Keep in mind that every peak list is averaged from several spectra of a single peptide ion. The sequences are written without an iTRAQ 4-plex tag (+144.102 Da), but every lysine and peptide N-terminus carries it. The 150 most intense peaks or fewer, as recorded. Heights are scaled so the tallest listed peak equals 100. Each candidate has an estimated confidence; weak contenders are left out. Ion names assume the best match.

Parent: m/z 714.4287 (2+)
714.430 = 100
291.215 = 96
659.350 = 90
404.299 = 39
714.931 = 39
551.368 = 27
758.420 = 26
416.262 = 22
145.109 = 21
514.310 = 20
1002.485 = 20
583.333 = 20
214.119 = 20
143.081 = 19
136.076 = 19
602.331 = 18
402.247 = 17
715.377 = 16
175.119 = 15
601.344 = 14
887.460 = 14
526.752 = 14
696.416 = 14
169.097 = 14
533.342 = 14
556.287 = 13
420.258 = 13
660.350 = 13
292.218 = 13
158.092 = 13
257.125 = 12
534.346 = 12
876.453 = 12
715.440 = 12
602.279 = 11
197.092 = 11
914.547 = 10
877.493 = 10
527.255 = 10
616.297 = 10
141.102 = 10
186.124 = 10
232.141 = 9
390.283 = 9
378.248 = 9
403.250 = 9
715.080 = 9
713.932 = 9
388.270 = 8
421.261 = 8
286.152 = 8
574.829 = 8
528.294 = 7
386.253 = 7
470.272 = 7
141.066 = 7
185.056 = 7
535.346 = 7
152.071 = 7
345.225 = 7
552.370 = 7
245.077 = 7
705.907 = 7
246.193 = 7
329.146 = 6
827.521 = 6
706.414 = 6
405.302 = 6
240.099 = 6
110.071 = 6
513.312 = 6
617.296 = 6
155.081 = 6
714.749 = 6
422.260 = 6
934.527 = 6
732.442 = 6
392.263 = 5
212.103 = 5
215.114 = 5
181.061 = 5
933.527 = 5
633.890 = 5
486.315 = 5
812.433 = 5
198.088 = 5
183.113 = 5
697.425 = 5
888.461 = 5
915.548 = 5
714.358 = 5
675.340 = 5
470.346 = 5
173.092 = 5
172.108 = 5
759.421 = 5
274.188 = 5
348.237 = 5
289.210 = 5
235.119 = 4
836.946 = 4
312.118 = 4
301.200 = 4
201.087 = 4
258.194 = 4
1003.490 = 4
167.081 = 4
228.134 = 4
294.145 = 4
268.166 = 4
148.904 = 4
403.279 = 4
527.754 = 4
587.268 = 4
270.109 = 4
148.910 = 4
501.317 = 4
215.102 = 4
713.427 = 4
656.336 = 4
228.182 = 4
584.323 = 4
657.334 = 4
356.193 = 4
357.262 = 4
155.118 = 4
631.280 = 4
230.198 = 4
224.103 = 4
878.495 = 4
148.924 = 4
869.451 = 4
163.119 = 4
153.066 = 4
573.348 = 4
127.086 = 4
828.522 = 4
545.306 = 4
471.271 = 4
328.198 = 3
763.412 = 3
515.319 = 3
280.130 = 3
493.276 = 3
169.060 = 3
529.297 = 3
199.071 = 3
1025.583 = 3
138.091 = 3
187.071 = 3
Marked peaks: 714.430 [parent^2+] | 291.215 [y1] | 404.299 [y2] | 714.931 [parent^2+ M+1] | 551.368 [y3] | 145.109 [cleaved tag] | 514.310 [b3] | 583.333 [b4-H2O] | 136.076 [imm(Y)] | 601.344 [b4] | 696.416 [b5-H2O] | 292.218 [y1 M+1] | 715.440 [parent^2+ M+2] | 914.547 [y6] | 877.493 [b6] | 386.253 [b2] | 552.370 [y3 M+1] | 827.521 [y5] | 405.302 [y2 M+1] | 486.315 [a3] | 697.425 [b5-H2O M+1] | 915.548 [y6 M+1] | 274.188 [y1-NH3] | 258.194 [b1] | 230.198 [a1] | 878.495 [b6 M+1] | 573.348 [a4] | 828.522 [y5 M+1] | 515.319 [b3 M+1] | 1025.583 [y7-NH3]
Candidate sequences:
* LQQSIYFIK - high
Theoretical neutral mass: 1426.8428 Da; Intensity explained: 36%; Order not fixed by the main ion series: I5-Y6

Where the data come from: Biological source: Plasmodium falciparum. Precursors were fragmented using HCD.